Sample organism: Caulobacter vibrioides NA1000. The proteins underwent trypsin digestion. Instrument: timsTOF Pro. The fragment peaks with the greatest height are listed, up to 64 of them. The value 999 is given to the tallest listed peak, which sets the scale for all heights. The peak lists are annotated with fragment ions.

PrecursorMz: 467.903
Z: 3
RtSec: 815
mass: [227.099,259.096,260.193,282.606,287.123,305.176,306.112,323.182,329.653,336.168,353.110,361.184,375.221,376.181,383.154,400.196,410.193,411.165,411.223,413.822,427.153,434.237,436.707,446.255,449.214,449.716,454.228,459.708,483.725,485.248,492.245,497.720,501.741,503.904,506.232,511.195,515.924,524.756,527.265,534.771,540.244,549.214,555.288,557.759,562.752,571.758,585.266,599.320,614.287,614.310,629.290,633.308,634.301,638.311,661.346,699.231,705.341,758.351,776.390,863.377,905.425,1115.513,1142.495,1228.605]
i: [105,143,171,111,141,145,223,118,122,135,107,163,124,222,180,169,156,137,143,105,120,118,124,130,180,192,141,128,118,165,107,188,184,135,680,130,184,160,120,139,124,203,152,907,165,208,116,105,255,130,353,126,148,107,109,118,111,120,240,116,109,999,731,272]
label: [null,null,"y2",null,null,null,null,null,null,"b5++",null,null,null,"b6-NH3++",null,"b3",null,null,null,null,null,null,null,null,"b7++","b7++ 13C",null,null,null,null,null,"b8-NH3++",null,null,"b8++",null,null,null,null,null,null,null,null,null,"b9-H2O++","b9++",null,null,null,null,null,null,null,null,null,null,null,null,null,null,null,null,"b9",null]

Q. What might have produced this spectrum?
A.
#1 QRDDRPENMIK [very likely]

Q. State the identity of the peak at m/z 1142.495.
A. The peak at m/z 1142.495 is the ion b9, which here means the first 9 residues (QRDDRPENM), charge 1+.